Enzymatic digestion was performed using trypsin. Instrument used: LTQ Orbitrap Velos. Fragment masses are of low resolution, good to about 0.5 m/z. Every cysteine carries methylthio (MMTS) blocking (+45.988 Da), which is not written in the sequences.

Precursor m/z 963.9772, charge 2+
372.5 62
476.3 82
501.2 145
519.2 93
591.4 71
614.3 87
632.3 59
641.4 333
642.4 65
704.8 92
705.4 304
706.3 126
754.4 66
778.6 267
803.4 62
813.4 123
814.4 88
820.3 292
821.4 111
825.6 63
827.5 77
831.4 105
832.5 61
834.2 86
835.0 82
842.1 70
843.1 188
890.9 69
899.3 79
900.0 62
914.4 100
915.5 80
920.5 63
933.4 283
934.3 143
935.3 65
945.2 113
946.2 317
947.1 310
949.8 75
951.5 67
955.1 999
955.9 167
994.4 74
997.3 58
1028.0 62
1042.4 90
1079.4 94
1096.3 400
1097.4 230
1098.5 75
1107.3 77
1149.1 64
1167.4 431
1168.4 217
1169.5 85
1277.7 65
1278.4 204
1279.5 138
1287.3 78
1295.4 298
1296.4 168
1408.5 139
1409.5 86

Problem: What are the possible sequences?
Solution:
- EIEFIQAYIDNDSNKK (99%)

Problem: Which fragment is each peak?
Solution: 476.3: y4 | 501.2: b4-H2O | 519.2: b4 | 591.4: y5 | 614.3: b5-H2O | 632.3: b5 | 704.8: y12 2+ | 705.4: y6 | 706.3: y6 M+1 | 778.6: y13 2+ | 813.4: b7-H2O | 820.3: y7 | 821.4: y7 M+1 | 831.4: b7 | 832.5: b7 M+1 | 843.1: y14 2+ | 899.3: y15 2+ | 933.4: y8 | 934.3: y8 M+1 | 955.1: precursor-H2O 2+ | 994.4: b8 | 1079.4: y9-NH3 or a9 | 1096.3: y9 | 1097.4: y9 M+1 | 1107.3: b9 | 1167.4: y10 | 1168.4: y10 M+1 | 1278.4: y11-NH3 | 1279.5: y11-NH3 M+1 | 1295.4: y11 | 1296.4: y11 M+1 | 1408.5: y12 | 1409.5: y12 M+1

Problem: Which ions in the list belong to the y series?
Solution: y4, y5, y6, y7, y8, y9, y10, y11, y12, y13, y14 and y15.

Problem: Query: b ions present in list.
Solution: b4, b5, b7, b8 and b9.

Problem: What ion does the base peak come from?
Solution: The signal at m/z 955.1 corresponds to precursor-H2O 2+, namely the whole peptide after loss of water.